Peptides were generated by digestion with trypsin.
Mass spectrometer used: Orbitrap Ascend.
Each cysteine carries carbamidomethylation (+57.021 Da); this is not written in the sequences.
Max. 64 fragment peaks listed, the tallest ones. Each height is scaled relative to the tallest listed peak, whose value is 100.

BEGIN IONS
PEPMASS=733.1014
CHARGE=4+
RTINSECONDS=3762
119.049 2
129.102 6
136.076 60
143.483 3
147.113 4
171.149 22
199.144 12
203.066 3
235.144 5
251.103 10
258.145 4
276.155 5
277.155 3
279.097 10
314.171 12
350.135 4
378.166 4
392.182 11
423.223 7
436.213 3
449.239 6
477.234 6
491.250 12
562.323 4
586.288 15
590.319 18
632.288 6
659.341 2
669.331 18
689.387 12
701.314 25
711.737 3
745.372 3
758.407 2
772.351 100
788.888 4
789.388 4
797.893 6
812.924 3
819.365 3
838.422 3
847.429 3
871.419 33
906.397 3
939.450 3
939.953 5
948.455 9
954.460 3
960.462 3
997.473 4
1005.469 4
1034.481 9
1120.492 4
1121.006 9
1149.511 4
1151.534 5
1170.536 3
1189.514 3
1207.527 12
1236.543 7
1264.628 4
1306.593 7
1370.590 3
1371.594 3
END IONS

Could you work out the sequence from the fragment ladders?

Charge 4+ and m/z 733.1014 put the neutral mass of the precursor at 2928.376 Da.

Starting from water plus a proton (19.018), the y series reads from the C-terminus:
y1 147.113: +128.095 = K
y2 276.155: +129.042 = E
y3 423.223: +147.068 = F
y4 586.288: +163.065 = Y
y5 701.314: +115.026 = D
y6 772.351: +71.037 = A
y7 871.419: +99.068 = V
y8 1034.481: +163.062 = Y
y9 1149.511: +115.030 = D
y10 1236.543: +87.032 = S
Subtract the last y ion from the whole peptide (MH+): 1692.84 = an unassigned stretch

b ions in order from the N-terminus, measured from a proton (1.007):
b2 199.144: +198.137 = possibly V + V
b3 314.171: +115.027 = D
b4 477.234: +163.063 = Y
b5 590.319: +113.085 = L/I
b6 689.387: +99.068 = V
b? 1151.534: +462.147 = an unassigned stretch
b? 1264.628: +113.094 = L/I

Given the precursor mass, the b ion at 1264.628 and the y ion at 1236.543 break bonds that are 429.22 apart: an unassigned stretch

The steps fix {198.137}DYLV{462.147}L{429.22}SDYVADYFEK, where a mass stands for residues that they leave open. L = Leu or Ile.

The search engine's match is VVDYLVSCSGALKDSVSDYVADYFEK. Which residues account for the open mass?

198.137 = VV (calculated 198.137)
462.147 = SC[+57.0215]SGA (calculated 462.153)
429.22 = KDSV (calculated 429.222)
Peptide mass: 2928.374 Da (calculated).

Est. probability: 99%
Fragment assignments: 129.10 is y1-H2O, 136.08 is imm. Y, 147.11 is y1, 171.15 is a2, 199.14 is b2, 203.07 is int DS, 251.10 is int DY-CO, 258.15 is y2-H2O, 276.16 is y2, 277.16 is int YL, 279.10 is int DY, 314.17 is b3, 350.14 is int ADY, 378.17 is y6-NH3²⁺, 392.18 is int DYL, 423.22 is y3, 436.21 is y7²⁺, 449.24 is a4, 477.23 is b4, 491.25 is int VDYL, 562.32 is a5, 586.29 is y4, 590.32 is b5, 689.39 is b6, 701.31 is y5, 745.37 is b14-H2O²⁺, 758.41 is b7-H2O, 772.35 is y6, 788.89 is b15-H2O²⁺, 789.39 is b15-H2O²⁺+i, 797.89 is b15²⁺, 838.42 is b16-H2O²⁺, 847.43 is b16²⁺, 871.42 is y7, 939.45 is b18-H2O²⁺, 939.95 is b18-H2O²⁺+i, 948.46 is b18²⁺, 997.47 is y18²⁺, 1005.47 is b9-H2O, 1034.48 is y8, 1121.01 is y20²⁺, 1149.51 is y9, 1151.53 is b11, 1170.54 is y21²⁺, 1236.54 is y10, 1264.63 is b12